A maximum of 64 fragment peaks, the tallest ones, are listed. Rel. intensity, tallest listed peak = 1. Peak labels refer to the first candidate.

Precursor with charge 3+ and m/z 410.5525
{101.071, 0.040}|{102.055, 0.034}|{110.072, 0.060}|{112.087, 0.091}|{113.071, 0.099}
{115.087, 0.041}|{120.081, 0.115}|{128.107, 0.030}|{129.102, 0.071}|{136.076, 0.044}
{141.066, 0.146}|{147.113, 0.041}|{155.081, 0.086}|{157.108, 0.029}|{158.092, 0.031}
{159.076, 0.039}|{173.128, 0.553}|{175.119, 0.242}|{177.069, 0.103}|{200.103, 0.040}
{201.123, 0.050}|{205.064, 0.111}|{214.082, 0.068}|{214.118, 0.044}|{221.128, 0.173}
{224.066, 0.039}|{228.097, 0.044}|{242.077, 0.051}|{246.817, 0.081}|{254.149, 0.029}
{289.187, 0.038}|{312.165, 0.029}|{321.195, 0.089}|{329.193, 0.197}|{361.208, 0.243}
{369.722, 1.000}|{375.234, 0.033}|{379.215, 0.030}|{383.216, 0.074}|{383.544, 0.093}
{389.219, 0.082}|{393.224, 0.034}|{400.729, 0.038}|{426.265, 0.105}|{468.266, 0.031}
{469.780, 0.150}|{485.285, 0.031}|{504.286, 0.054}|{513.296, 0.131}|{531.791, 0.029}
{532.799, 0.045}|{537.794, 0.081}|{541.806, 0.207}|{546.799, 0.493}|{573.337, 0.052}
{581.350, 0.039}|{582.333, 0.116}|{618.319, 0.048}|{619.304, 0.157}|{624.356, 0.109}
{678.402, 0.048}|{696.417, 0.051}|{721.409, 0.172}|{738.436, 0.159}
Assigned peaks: 175.119 y1 | 329.193 y3 | 321.195 y6^2 | 738.436 y7 | 369.722 y7^2 | 426.265 y8^2 | 469.780 y9^2 | 513.296 y10^2 | 541.806 y11^2 | 205.064 b2 | 157.108 y1-H2O | 158.092 y1-NH3 | 312.165 y3-NH3 | 468.266 y4-NH3 | 624.356 y6-NH3 | 721.409 y7-NH3 | 361.208 y7-NH3^2 | 504.286 y10-H2O^2 | 532.799 y11-H2O^2 | 141.066 b2-CH4SO | 228.097 b3-CH4SO | 177.069 a2 | 389.219 precursor-CH4SO^3 | 155.081 int. PG | 173.128 int. SI-CO | 201.123 int. SI | 254.149 int. PGV | 112.087 immonium R-NH3
Call: M[+15.9949]GSSIPGVRPGR 99%
PTMs: oxidation on M1 | Elemental formula: C50H88N18O16S | Theoretical neutral mass: 1228.6346 Da | Mass error: +0.8 ppm | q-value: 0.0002 | From protein: Protein translocase subunit SecY (secY, P0A4H0) | Species: Synechococcus elongatus | Order not shown by the fragments: G7-R9, P10-G11

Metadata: The biological source of the sample is Synechococcus elongatus PCC 7942 = FACHB-805. Conditions of this sample: strain: PCC 7942; material: isolated thylakoid membranes; genotype: wild type; medium: BG11; treatment: growth light (40 µmol photons m-2 s-1); time: 14 days. Protease: trypsin. Acquisition instrument: Q Exactive.